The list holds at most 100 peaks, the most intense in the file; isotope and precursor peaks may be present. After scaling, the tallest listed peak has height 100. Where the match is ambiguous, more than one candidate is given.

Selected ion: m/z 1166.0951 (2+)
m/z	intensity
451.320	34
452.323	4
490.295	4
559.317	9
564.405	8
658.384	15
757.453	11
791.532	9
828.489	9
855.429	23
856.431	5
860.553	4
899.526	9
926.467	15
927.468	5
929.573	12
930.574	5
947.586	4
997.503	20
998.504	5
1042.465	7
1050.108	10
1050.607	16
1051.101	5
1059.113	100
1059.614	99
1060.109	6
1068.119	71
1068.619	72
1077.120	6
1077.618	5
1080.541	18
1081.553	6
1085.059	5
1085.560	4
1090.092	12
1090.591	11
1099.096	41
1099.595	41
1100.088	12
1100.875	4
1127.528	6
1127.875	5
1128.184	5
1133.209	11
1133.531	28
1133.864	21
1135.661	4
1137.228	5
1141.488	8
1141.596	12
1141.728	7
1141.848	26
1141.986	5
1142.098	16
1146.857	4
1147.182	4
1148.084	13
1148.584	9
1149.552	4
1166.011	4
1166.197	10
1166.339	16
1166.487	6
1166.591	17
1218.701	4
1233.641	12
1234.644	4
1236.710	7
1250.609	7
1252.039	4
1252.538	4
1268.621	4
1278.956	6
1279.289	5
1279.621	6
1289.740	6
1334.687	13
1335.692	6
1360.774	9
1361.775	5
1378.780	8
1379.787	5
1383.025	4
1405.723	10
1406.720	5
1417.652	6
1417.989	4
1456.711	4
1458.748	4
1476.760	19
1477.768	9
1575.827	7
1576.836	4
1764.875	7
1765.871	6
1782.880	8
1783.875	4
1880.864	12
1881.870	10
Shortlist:
* (+304.21)-ANS(+79.97)VVAATSTSS(+79.97)NLIK(+304.21)	high, 85%
* (+304.21)-ANS(+79.97)VVAATSTS(+79.97)SNLIK(+304.21)	very low, 10%
The doubt is over which residue is modified.
Modified residues: a TMTpro tag on the N-terminus, phosphorylation on S3, phosphorylation on S12 and a TMTpro tag on K16
Mass error: -1.1 ppm
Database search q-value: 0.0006
Source protein: AP2 domain transcription factor, putative (PF3D7_1107800, Q8IIS4)
Protein positions: 1563-1578
Peak annotations, taking the likeliest candidate:
451.320,y1
452.323,y1 13C
490.295,b2
559.317,b3-H3PO4
564.405,y2
658.384,b4-H3PO4
757.453,b5-H3PO4
791.532,y4
828.489,b6-H3PO4
855.429,b5
856.431,b5 13C
860.553,y5-H3PO4
899.526,b7-H3PO4
926.467,b6
927.468,b6 13C
947.586,y6-H3PO4
997.503,b7
998.504,b7 13C
1080.541,b8-H2O
1081.553,b8-H2O 13C
1135.661,y8-H3PO4
1233.641,y8
1234.644,y8 13C
1236.710,y9-H3PO4
1268.621,b10-H2O
1334.687,y9
1335.692,y9 13C
1378.780,y11-H3PO4
1379.787,y11-H3PO4 13C
1405.723,y10
1406.720,y10 13C
1458.748,y11-H2O
1476.760,y11
1477.768,y11 13C
1575.827,y12
1576.836,y12 13C
1782.880,b15-H3PO4
1783.875,b15-H3PO4 13C
1880.864,b15
1881.870,b15 13C

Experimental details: Source species: Plasmodium falciparum 3D7. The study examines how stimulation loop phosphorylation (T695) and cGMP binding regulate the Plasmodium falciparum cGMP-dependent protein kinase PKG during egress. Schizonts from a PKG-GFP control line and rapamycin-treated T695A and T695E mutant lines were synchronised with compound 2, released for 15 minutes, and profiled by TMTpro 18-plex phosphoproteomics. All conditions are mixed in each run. Digestion protease: trypsin. Spectra were recorded on Orbitrap Eclipse using CID fragmentation.